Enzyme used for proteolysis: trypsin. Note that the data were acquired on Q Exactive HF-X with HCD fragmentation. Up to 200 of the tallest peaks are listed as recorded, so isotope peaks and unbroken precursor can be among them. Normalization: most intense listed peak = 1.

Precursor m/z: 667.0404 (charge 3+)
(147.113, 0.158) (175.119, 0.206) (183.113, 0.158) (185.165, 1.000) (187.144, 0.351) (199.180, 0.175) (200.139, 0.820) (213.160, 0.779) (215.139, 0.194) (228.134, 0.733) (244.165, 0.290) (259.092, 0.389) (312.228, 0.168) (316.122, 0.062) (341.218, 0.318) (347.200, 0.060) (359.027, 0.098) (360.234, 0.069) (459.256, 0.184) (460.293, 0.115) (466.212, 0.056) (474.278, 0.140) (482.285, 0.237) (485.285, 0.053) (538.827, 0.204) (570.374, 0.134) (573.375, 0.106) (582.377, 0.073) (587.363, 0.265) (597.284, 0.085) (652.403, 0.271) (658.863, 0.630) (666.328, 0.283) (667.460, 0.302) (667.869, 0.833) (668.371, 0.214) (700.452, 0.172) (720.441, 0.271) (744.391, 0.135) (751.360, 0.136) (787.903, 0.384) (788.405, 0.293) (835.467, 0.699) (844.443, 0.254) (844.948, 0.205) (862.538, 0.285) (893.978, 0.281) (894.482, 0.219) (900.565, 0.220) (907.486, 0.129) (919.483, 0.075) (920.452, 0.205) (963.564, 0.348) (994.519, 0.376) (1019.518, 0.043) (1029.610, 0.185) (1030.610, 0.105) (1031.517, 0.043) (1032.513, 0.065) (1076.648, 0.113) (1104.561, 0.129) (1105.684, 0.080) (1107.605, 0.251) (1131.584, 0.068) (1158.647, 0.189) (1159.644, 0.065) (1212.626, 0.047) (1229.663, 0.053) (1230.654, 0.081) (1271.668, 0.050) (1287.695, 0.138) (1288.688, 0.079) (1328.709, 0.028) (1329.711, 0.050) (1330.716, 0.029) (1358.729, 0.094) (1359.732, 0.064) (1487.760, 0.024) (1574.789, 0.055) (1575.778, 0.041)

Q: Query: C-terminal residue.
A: It is arginine (R).

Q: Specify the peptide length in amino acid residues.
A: Number of residues: 18.

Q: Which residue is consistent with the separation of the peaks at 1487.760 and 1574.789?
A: It works out to 87.029, which fits serine (S) (residue mass 87.032).

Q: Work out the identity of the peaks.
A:
m/z 175.119: y1 +R
m/z 360.234: y3 +KG
m/z 474.278: y4 +N
m/z 587.363: y5 +L
m/z 700.452: y6 +I
m/z 900.565: y8 +SL
m/z 1029.610: y9 +E
m/z 1158.647: y10 +E
m/z 1287.695: y11 +E
m/z 1358.729: y12 +A
m/z 1487.760: y13 +E
m/z 744.391: y13^2
m/z 1574.789: y14 +S
m/z 787.903: y14^2
m/z 844.443: y15^2 +L
m/z 893.978: y16^2 +V
m/z 213.160: b2 +VI
m/z 312.228: b3 +V
m/z 185.165: a2
m/z 788.405: y14^2 13C
m/z 844.948: y15^2 13C
m/z 894.482: y16^2 13C
m/z 1030.610: y9 13C
m/z 1159.644: y10 13C
m/z 1288.688: y11 13C
m/z 1359.732: y12 13C

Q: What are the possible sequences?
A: VIVLSEAEEESLILNKGR
Estimated confidence: 99%
Alternatives: none in contention
Likely interfering peptide: NLLSSTQSFIPK (2+), giving y1 147.113, b2 228.134, y2 244.165, b3 341.218, y8 907.486, y9 994.519, y10 1107.605